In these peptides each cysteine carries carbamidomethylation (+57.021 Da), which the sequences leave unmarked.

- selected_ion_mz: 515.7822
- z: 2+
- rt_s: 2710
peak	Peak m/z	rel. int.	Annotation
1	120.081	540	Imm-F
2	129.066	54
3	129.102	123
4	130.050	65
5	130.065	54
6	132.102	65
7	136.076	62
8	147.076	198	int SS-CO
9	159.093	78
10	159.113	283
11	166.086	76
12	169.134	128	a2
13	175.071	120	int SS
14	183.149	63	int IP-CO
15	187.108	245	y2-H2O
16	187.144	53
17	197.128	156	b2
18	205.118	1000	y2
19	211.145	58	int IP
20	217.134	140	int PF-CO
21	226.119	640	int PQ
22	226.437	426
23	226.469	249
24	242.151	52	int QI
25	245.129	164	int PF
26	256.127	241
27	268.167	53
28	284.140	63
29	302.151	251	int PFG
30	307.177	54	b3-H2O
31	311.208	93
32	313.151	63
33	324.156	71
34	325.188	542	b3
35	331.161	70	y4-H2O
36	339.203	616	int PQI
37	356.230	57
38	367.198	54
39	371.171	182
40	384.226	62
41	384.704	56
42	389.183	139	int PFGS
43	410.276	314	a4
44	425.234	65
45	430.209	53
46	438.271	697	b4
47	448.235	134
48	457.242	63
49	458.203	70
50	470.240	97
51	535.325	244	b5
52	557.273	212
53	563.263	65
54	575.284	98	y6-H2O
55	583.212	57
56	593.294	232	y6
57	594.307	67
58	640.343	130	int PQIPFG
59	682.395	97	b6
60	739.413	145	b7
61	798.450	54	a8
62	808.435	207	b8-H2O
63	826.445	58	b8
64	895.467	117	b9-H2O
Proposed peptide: VPQIPFGSSV (prob. 0.95)
Molecular formula: C48H75N11O14; Theoretical neutral mass: 1029.5495 Da; Error: +0.3 ppm; Matched intensity: 69%; Bonds covered: 7 of 9; Organism: Homo sapiens; Neutral mass: 1029.550 Da

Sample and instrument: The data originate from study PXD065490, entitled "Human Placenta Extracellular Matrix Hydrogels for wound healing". Sample from Homo sapiens. Recorded for this sample: material: decellularized placental extracellular matrix. Enzymatic digestion was performed using trypsin. Measurements were performed with Orbitrap Exploris 480 as the instrument.